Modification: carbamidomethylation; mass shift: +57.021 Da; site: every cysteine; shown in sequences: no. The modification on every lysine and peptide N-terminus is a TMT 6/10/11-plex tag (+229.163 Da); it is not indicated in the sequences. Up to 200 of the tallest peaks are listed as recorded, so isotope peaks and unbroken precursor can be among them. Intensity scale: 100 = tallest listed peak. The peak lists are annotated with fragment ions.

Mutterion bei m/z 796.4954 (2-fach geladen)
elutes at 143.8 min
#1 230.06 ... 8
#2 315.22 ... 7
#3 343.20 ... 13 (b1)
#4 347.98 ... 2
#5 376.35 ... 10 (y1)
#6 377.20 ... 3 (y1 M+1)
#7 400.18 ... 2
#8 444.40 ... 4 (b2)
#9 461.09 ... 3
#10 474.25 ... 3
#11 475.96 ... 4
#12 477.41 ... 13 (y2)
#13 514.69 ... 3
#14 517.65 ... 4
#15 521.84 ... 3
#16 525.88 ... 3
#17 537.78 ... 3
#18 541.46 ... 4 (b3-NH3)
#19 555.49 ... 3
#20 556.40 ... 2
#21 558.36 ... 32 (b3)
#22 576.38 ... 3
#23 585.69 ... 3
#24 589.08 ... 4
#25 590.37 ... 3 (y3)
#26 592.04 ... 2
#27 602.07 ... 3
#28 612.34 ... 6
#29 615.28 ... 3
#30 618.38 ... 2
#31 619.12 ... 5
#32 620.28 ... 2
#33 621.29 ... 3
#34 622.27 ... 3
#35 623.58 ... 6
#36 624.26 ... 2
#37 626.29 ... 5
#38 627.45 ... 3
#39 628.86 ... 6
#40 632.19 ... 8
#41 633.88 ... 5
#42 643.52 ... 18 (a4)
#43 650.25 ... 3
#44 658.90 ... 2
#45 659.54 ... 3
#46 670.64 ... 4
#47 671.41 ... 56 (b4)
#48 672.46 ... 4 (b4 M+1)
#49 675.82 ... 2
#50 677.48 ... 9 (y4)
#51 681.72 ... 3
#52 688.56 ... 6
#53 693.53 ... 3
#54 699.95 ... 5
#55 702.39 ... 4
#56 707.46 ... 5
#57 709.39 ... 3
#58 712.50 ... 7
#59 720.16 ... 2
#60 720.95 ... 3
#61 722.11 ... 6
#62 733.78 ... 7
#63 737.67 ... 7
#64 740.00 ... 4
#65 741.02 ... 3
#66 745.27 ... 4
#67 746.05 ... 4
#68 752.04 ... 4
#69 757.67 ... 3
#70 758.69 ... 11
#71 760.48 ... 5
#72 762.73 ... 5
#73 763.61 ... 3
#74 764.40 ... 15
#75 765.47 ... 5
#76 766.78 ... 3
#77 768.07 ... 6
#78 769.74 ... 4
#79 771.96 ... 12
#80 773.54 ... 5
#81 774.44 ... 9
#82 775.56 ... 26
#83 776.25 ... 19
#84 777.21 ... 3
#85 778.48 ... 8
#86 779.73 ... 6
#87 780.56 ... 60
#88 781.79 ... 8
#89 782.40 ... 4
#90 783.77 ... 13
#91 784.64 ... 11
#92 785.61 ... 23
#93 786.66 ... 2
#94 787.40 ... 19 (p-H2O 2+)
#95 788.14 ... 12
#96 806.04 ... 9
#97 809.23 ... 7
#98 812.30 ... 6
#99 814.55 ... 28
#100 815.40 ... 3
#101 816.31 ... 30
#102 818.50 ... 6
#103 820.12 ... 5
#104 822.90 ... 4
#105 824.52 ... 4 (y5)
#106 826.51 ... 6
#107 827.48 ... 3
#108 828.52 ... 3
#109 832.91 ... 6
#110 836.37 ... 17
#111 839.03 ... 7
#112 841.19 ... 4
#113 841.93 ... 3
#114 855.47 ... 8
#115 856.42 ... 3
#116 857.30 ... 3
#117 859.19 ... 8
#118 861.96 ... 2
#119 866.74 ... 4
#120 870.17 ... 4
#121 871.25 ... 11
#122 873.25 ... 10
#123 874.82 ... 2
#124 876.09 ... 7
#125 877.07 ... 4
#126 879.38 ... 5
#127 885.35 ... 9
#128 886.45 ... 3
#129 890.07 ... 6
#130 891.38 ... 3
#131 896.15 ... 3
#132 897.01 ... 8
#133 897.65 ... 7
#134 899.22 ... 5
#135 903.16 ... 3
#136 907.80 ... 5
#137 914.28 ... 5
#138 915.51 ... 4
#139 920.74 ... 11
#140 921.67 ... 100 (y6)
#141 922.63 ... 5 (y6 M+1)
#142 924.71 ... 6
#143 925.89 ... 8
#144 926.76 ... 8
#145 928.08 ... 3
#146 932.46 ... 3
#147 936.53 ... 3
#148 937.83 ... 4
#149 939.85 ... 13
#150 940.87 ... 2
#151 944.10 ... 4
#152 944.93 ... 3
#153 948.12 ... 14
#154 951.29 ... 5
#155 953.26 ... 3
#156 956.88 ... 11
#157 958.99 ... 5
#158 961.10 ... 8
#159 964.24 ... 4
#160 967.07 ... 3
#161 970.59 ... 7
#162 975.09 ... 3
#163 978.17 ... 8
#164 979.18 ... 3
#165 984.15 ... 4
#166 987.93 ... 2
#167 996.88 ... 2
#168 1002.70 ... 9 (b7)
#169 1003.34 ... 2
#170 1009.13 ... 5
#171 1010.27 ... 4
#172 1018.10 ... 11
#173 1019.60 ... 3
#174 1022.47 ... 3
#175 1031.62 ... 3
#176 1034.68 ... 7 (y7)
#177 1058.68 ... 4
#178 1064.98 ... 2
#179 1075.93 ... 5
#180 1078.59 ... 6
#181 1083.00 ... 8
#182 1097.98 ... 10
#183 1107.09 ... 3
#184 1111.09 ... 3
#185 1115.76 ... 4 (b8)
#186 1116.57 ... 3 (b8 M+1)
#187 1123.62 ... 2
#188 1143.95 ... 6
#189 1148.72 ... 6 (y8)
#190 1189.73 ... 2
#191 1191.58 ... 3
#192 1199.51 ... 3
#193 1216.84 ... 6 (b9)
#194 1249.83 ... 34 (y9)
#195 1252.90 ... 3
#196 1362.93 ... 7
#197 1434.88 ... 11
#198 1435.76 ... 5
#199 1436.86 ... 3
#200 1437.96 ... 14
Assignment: ITNIPFSITK
ID confidence: firm, 99%
Could also be: none in contention
Modified residues: only the fixed ones | Molecular formula: C69[13C]8H128N14[15N]2O19 | Calculated monoisotopic mass: 1590.9751 Da | Mass error: +0.7 ppm | Bond coverage: 9 of 9 | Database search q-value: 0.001 | Protein: RNA-binding protein 12 (RBM12, Q9NTZ6) | Protein positions: 548-557 | Measured neutral mass: 1590.976 Da | Termini: one end was not made by the enzyme | Order not shown by the fragments: none

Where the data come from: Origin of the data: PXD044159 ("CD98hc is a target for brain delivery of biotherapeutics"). Organism(s): Homo sapiens. The digestion used trypsin. Instrument = Orbitrap Fusion; fragmentation = CID. The fragment scans are low resolution (about ±0.5 m/z).